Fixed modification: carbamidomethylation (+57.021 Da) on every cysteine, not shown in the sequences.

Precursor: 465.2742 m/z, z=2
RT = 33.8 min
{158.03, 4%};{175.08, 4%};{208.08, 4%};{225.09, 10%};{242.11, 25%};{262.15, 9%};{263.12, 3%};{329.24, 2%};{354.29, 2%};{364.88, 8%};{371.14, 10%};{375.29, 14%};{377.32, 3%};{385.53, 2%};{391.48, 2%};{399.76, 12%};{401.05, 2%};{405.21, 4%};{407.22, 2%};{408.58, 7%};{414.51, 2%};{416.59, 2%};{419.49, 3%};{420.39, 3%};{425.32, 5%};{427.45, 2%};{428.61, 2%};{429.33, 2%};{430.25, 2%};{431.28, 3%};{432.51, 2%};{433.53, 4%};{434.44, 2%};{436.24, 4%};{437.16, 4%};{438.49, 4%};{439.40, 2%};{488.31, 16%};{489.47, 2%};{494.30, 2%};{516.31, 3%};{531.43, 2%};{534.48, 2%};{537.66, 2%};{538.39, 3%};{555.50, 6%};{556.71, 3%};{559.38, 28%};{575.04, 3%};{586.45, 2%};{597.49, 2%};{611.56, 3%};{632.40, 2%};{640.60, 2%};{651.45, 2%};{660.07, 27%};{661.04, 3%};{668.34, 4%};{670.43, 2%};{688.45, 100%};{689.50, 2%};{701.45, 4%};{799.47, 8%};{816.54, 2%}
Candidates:
* LQEALISR (99%)
Calculated mass: 928.5342 Da; Precursor error: -0.4 ppm; Backbone bonds with an ion: 6 of 7; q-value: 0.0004; Protein: Golgin B1 (Golgb1, G3V6A8); Protein positions: 1168-1175; Residues whose order the peaks leave open: L1-Q2
Peak labels:
ion	m/z
y1	175.08
b2-NH3	225.09
b2	242.11
y2	262.15
b3-NH3	354.29
b3	371.14
y3	375.29
y7-H2O++	399.76
y4	488.31
y4 13C	489.47
y5	559.38
b6	668.34
y6-H2O	670.43
y6	688.45
y6 13C	689.50
y7-NH3	799.47

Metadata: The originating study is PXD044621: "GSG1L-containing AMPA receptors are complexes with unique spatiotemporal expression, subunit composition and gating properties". Sample organism: Rattus norvegicus. The sample: material: brain membranes; extract: affinity purified protein complexes, in-gel tryptic digest. Enzyme used for proteolysis: trypsin. These spectra were measured on LTQ Orbitrap Elite. MS2 resolution: low (0.5 m/z tolerance).